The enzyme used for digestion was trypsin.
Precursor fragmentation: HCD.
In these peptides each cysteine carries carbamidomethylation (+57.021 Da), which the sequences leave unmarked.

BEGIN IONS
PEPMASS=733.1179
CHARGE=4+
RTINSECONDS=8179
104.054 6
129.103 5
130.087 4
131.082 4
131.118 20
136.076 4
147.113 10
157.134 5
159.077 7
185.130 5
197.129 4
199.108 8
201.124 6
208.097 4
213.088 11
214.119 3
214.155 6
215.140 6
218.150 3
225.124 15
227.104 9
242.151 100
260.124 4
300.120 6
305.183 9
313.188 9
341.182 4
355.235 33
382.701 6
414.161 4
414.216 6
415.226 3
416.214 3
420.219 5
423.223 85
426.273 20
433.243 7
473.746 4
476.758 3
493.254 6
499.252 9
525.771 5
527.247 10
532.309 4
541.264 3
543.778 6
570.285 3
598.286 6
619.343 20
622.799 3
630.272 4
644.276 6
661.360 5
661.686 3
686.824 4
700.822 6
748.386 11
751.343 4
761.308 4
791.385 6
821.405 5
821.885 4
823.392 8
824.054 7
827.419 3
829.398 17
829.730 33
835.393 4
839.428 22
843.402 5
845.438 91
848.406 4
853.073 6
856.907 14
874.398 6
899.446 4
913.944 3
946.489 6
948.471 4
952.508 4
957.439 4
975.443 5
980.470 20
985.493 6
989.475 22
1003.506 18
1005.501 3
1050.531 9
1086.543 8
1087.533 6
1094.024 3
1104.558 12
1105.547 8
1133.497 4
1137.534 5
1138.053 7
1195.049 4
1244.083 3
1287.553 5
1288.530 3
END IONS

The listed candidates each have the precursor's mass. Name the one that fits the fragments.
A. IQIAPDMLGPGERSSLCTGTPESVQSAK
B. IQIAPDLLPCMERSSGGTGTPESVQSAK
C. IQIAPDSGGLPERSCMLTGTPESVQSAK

Candidate C: IQIAPDSGGLPERSCMLTGTPESVQSAK. Matching b and y ions: 17 for A, 17 for B and 22 for C.

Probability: 0.99
Peak identities: 242.15 b2; 845.44 y8; 423.22 y8^2; 355.24 b3; 989.48 y18^2; 839.43 b9; 619.34 y6; 980.47 y18-H2O^2; 426.27 b4; 1003.51 y10; 225.12 b2-NH3; 856.91 b16^2; 1104.56 y11; 748.39 y7; 213.09 int. PD; 527.25 int. PDSGGL; 147.11 y1; 227.10 int. PE; 305.18 y3; 313.19 int. QIA; 1086.54 y11-H2O; 199.11 int. TP; 433.24 y4; 159.08 int. TG; 493.25 y10-H2O^2; 104.05 Imm-M; 201.12 y2-NH3; 1087.53 y11-NH3; 985.49 y10-H2O; 214.16 a2; 300.12 int. PDS; 946.49 y9; 215.14 int. LT; 543.78 y11-H2O^2; 414.22 y8-H2O^2; 791.39 b15^2; 157.13 int. IA-CO; 185.13 int. IA; 129.10 y1-H2O; 197.13 int. LT-H2O; 131.08 int. TG-CO; 260.12 int. TGT; 835.39 y24^3; 952.51 b10; 414.16 int. PDSGG; 473.75 y9^2; 761.31 int. PERSCM; 532.31 y5; 130.09 y1-NH3; 630.27 int. PERSC; 848.41 b16-NH3^2; 1244.08 y24-NH3^2; 1094.02 y21-H2O^2; 416.21 y4-NH3; 541.26 int. PESVQ; 218.15 y2; 827.42 y8-H2O